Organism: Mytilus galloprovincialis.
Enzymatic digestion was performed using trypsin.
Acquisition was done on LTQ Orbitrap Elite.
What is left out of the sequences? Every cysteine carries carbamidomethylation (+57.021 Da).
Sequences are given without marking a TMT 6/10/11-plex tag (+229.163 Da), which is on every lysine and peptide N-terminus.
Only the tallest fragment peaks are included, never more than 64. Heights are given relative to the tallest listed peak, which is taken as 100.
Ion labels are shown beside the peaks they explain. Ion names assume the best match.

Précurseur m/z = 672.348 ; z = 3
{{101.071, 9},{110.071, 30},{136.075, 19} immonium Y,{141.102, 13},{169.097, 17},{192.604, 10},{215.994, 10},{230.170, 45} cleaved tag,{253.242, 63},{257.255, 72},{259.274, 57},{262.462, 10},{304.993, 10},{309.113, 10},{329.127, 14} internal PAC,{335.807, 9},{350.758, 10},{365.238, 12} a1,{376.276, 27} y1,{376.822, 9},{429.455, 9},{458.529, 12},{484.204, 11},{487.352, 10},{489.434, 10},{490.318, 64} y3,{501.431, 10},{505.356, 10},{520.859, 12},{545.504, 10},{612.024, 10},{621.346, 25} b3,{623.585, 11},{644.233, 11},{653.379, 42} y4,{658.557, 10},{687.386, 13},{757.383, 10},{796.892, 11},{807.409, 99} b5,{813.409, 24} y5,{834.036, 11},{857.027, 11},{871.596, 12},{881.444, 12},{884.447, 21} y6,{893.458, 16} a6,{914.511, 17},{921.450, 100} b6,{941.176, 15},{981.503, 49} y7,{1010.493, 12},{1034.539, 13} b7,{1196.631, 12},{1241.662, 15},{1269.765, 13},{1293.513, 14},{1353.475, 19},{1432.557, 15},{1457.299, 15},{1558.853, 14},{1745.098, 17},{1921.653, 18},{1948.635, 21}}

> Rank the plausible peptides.
YIDADNLPACYGGK (confidence 99%)

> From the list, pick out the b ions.
b3, b5, b6 and b7.

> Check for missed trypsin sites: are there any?
No missed sites.

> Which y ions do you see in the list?
y1, y3, y4, y5, y6 and y7.